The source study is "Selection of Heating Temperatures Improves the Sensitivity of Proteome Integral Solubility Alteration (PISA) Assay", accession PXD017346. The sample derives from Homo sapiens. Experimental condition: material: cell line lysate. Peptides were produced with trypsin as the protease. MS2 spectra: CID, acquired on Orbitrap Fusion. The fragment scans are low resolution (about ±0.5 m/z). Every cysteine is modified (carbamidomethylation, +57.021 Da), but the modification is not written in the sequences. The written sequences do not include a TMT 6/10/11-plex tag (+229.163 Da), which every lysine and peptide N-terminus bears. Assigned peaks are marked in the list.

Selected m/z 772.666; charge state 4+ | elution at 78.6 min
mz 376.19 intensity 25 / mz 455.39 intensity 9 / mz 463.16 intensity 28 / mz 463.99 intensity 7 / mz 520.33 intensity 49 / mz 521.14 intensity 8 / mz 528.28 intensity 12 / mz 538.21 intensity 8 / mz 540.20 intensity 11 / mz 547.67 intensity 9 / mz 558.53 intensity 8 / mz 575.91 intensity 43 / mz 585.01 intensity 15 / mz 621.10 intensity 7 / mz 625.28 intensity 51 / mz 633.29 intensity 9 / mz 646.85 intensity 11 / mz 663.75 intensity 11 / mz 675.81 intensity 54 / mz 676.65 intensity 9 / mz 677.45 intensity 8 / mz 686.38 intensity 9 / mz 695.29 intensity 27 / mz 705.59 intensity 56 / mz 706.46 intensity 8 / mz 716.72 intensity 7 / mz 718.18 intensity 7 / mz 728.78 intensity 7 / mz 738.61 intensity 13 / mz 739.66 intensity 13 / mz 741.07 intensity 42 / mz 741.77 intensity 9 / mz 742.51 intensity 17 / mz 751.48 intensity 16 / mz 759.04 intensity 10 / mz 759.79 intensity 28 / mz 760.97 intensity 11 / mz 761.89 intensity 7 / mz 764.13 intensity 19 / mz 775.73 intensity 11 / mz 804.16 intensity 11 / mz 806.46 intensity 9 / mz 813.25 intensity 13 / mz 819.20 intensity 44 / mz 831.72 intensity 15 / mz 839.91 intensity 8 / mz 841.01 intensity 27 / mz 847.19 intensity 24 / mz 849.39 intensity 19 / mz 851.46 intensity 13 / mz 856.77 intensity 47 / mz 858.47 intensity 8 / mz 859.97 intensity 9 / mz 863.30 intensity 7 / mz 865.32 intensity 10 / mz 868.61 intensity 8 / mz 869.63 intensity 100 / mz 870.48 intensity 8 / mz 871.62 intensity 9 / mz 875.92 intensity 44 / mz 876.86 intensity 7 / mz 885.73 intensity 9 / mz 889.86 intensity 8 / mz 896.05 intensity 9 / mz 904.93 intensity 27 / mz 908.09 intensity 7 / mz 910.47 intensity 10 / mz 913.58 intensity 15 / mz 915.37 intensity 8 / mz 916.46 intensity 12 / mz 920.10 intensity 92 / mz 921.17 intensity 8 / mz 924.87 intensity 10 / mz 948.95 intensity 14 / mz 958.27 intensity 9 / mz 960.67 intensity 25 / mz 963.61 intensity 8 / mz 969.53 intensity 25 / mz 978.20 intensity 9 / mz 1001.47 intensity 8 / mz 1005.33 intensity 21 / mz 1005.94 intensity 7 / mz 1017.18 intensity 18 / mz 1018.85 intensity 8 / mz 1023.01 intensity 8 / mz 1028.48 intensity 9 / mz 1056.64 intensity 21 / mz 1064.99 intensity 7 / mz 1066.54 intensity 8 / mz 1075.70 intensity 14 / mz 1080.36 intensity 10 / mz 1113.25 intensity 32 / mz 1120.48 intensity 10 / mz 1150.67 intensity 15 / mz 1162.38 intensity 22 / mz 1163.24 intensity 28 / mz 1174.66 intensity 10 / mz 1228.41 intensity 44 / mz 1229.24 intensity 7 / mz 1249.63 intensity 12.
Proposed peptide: none found